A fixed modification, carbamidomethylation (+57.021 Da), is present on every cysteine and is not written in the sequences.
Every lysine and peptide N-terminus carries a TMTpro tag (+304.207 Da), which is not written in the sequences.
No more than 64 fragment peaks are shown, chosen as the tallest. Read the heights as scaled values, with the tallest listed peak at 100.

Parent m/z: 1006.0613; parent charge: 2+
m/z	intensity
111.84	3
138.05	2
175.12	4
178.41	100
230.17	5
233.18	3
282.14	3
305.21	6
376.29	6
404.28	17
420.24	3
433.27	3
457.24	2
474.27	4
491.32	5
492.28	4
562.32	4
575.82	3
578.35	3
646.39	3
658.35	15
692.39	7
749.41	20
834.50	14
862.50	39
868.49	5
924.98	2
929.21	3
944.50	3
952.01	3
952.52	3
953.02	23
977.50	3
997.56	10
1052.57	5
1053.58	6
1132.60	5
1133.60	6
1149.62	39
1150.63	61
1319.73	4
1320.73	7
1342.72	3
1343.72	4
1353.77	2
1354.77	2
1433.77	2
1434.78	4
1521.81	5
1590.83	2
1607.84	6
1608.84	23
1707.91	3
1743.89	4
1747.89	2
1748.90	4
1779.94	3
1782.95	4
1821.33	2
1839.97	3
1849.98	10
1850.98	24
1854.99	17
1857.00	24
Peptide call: VSSNGLPPSPIPSPTTR
How sure: 0.99
Other possibilities: n/a
Modified residues: only the fixed ones
Theoretical neutral mass: 2010.1070 Da
Mass error: +0.5 ppm
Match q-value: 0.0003
Observed mass: 2010.108 Da
Cleavage: one end was not made by the enzyme
Stretches of unproven order: P8-S9, P10-I11, P12-S13, P14-T16
Assignments: 175.12 (y1) | 282.14 (internal PPS) | 305.21 (intact tag) | 376.29 (a1) | 404.28 (b1) | 457.24 (y4-NH3) | 474.27 (y4) | 491.32 (b2) | 492.28 (internal PPSPI) | 578.35 (b3) | 658.35 (y6) | 692.39 (b4) | 749.41 (b5) | 834.50 (a6) | 862.50 (b6) | 868.49 (y8) | 1052.57 (y10) | 1053.58 (y10 M+1) | 1132.60 (y11-NH3) | 1133.60 (y11-NH3 M+1) | 1149.62 (y11) | 1319.73 (y13) | 1353.77 (b11) | 1354.77 (b11 M+1) | 1433.77 (y14) | 1607.84 (y16)

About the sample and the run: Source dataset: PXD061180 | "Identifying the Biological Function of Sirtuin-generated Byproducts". Taxonomy: Homo sapiens. The study asks whether O-acetyl-ADP-ribose, a byproduct of sirtuin deacetylation, and related metabolites bind proteins. HCT116 cell lysates were treated with water or each metabolite, heated over a temperature gradient, and the soluble proteome was quantified in one TMTpro multiplex using a proteome integral solubility (PISA) assay. The runs are basic reversed-phase fractions of that single multiplex. Proteins were subjected to digestion with trypsin. Recorded with HCD fragmentation (instrument: Orbitrap Fusion Lumos).